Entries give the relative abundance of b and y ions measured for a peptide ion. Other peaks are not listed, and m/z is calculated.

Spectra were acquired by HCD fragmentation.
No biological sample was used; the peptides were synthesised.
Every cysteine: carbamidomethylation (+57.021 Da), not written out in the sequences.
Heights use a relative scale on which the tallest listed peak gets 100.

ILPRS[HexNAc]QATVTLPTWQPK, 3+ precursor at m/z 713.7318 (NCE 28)
147.113 1 y1+
227.175 7 b2+
244.166 19 y2+
372.224 1 y3+
378.706 10 y6++
558.303 4 y4+
659.351 2 y5+
756.404 51 y6+
869.488 5 y7+
884.486 2 b14++
957.010 17 y15++
969.536 100 b7+
970.536 11 y8+
1069.604 4 y9+
1070.584 1 b8+
1169.652 1 b9+
1170.652 2 y10+
1270.700 1 b10+
1383.784 1 b11+

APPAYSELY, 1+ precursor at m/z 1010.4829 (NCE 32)
169.097 77 b2+
182.081 4 y1+
266.150 100 b3+
295.165 6 y2+
337.187 66 b4+
500.250 67 b5+
587.282 13 b6+
716.325 41 b7+
829.409 46 b8+
842.393 14 y7+
939.446 98 y8+

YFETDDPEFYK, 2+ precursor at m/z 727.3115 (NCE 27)
147.113 8 y1+
310.176 17 y2+
311.139 80 b2+
440.182 19 b3+
457.245 15 y3+
541.229 4 b4+
586.287 3 y4+
645.780 5 y10++
656.256 2 b5+
683.340 92 y5+
771.283 3 b6+
798.367 19 y6+
868.336 3 b7+
913.394 24 y7+
997.379 5 b8+
1014.441 66 y8+
1143.484 100 y9+
1290.552 15 y10+

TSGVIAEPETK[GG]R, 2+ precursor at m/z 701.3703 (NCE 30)
175.119 4 y1+
189.087 5 b2+
246.108 17 b3+
345.177 30 b4+
417.257 1 y2+
458.261 7 b5+
518.305 7 y3+
529.298 7 b6+
647.347 2 y4+
658.341 4 b7+
744.400 100 y5+
873.442 37 y6+
944.480 83 y7+
1057.564 60 y8+
1156.632 2 y9+
1213.654 4 y10+

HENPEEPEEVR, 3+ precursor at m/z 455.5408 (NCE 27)
175.119 7 y1+
239.606 8 b4++
267.109 10 b2+
274.187 14 y2+
304.127 6 b5++
315.166 81 y5++
381.152 73 b3+
403.230 14 y3+
478.204 7 b4+
532.273 18 y4+
607.247 36 b5+
629.325 100 y5+
736.290 21 b6+
758.368 23 y6+

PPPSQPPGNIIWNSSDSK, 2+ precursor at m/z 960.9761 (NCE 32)
147.113 10 y1+
195.113 19 b2+
234.145 48 y2+
349.172 14 y3+
379.198 7 b4+
436.204 19 y4+
507.256 40 b5+
523.236 33 y5+
604.309 5 b6+
637.279 28 y6+
707.852 37 y13++
823.358 51 y7+
863.923 10 y16++
872.426 8 b9+
912.450 100 y17++
936.442 19 y8+
985.510 15 b10+
1049.526 8 y9+
1098.594 23 b11+
1220.591 6 y11+
1317.643 22 y12+
1398.716 6 b13+
1414.696 91 y13+
1687.807 5 b16+
1726.839 12 y16+

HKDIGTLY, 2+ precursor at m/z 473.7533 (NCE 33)
182.081 100 y1+
247.640 1 b4++
266.161 10 b2+
295.165 16 y2+
326.674 6 b6++
381.188 7 b3+
383.216 5 b7++
494.272 9 b4+
551.294 8 b5+
652.341 38 b6+
765.425 14 b7+
809.440 2 y7+

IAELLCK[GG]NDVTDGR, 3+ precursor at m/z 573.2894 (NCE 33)
175.119 19 y1+
185.128 96 b2+
232.140 100 y2+
314.171 77 b3+
347.167 29 y3+
427.255 29 b4+
448.215 89 y4+
547.283 67 y5+
589.765 53 y9++
646.307 30 y10++
662.310 53 y6+
686.350 37 b11++
700.370 26 b6+
776.353 80 y7+
1018.491 57 y8+
1178.522 52 y9+
1291.606 23 y10+

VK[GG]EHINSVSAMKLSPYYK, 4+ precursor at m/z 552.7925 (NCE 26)
147.113 24 y1+
304.661 12 b4++
310.176 11 y2+
342.214 6 b2+
361.203 18 b5++
385.708 4 y6++
418.225 21 b6++
449.755 11 y7++
461.741 13 b7++
473.239 4 y3+
480.254 5 b12+++
511.275 14 b8++
515.276 13 y8++
517.949 12 b13+++
534.285 28 y14+++
546.959 27 b14+++
554.791 17 b9++
570.292 35 y4+
579.310 17 b15+++
579.971 11 y15+++
590.309 38 b10++
594.310 33 y10++
608.315 60 b4+
622.985 29 y16+++
643.844 11 y11++
655.830 14 b11++
657.324 56 y5+
687.360 44 y12++
703.698 67 y17+++
721.399 7 b5+
744.382 100 y13++
770.408 55 y6+
800.924 10 y14++
819.935 6 b14++
869.453 8 y15++
898.503 12 y7+
922.474 6 b7+
949.993 15 b16++
1179.612 9 b10+
1187.613 5 y10+
1310.652 5 b11+

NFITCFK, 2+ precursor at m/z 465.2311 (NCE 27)
147.113 4 y1+
262.119 27 b2+
294.181 13 y2+
334.675 2 y5++
375.203 9 b3+
408.210 3 y6++
454.212 19 y3+
555.260 91 y4+
668.344 100 y5+
815.412 9 y6+

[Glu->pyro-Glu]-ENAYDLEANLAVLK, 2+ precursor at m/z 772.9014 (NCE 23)
147.113 18 y1+
226.082 3 b2+
260.197 38 y2+
297.119 36 b3+
359.265 23 y3+
430.302 21 y4+
460.183 35 b4+
543.386 9 y5+
575.210 100 b5+
624.845 13 y11++
657.429 24 y6+
688.294 31 b6+
728.466 75 y7+
817.336 18 b7+
857.509 99 y8+
888.373 4 b8+
970.593 53 y9+
1085.620 70 y10+
1115.500 25 b10+
1186.537 9 b11+
1248.683 4 y11+
1285.606 5 b12+